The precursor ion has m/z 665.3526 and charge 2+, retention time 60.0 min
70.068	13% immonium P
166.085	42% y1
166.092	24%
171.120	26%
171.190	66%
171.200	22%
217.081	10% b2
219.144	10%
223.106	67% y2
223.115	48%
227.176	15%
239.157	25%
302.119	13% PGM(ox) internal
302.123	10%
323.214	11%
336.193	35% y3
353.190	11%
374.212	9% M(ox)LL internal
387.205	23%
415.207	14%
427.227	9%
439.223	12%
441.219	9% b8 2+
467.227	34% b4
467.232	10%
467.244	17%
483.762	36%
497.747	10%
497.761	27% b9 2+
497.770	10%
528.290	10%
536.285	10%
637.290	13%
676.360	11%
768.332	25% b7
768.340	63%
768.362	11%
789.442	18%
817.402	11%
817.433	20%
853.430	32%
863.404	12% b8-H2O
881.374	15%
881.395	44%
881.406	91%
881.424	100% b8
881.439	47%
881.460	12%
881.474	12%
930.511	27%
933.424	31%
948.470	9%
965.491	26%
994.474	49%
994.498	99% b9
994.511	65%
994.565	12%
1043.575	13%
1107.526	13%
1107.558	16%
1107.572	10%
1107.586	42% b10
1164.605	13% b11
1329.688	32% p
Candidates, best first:
* SEIHPGM(ox)LLIGF 70%
* SEIHP(ox)GMLLIGF 25%
The fragments leave the site open.
Protein match: Protein RRP5 homolog (PDCD11, Q14690)

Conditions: The sample under study is from Homo sapiens. The study asks whether the peptide-editing chaperone tapasin focuses the MHC class I peptide repertoire toward high-affinity ligands. MHC class I peptides were eluted from 721.220 cells engineered to express tapasin and one of three closely related allomorphs: HLA-B*44:02 (tapasin dependent), HLA-B*44:05 (tapasin independent) or HLA-B*44:05 W147A (tapasin dependent). The peptides of each line were fractionated into pools and analysed by mass spectrometry. Recorded for this sample: strain: LCL 721.220; material: B-lymphoblast cell line; genotype: HLA-B*44:05 with tapasin; extract: MHC class I immunoaffinity purified peptides, acid eluted; fraction: 6. No protease digestion was performed before the peptides were measured. Source instrument: TripleTOF 5600.